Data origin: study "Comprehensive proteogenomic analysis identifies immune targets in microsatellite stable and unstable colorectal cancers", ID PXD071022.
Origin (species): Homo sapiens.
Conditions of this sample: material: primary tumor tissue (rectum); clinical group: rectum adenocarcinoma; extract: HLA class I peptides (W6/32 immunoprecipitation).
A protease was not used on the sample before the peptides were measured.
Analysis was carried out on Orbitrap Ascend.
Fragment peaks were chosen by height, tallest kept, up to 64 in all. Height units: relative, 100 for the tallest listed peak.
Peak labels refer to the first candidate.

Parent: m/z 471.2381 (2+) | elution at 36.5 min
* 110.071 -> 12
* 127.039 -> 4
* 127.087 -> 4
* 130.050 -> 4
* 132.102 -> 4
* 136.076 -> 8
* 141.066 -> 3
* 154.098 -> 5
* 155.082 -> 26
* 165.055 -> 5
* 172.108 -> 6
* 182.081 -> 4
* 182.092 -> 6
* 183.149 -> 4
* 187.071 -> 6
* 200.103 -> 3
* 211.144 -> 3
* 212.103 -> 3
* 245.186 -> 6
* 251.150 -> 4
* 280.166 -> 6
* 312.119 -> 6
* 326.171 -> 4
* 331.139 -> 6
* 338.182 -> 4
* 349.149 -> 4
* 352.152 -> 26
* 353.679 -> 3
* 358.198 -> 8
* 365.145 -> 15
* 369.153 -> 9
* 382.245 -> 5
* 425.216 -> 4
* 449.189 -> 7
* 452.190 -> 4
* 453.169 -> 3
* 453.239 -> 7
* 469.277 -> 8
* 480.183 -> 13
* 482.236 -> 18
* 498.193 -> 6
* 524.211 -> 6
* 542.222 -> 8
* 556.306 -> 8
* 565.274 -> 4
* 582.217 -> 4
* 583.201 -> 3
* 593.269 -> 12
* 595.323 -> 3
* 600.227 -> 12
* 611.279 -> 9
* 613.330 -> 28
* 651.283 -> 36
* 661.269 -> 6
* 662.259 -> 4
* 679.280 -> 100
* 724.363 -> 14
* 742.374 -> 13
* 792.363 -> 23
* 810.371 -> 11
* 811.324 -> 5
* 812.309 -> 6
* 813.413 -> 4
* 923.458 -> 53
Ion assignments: y1 +L = 132.102; y2 +I = 245.186; y3 +H = 382.245; y4 +S = 469.277; y5 +S = 556.306; y6 +G = 613.330; y7 +E = 742.374; y8 +A = 813.413; b2 +QA = 200.103; b7++ = 349.149; b8 +I = 810.371; y6-H2O = 595.323; y7-H2O = 724.363; b2-H2O = 182.092; b3-NH3 = 312.119; b6-H2O = 542.222; b7-H2O = 679.280; b8-H2O = 792.363; a2 = 172.108; int. EG = 187.071; int. HI = 251.150; int. SHI = 338.182; int. GSSH = 369.153; int. SSHI = 425.216; immonium H = 110.071
Ranking:
- QAEGSSHIL - 99%
Chemical formula: C39H64N12O15
Calculated monoisotopic mass: 940.4614 Da
Precursor error: +0.3 ppm
Bonds covered: 8 of 8
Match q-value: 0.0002
Protein match: Connector enhancer of kinase suppressor of ras 1 (CNKSR1, Q969H4)
Position in protein: 676-684
Neutral mass: 940.462 Da
Stretches of unproven order: none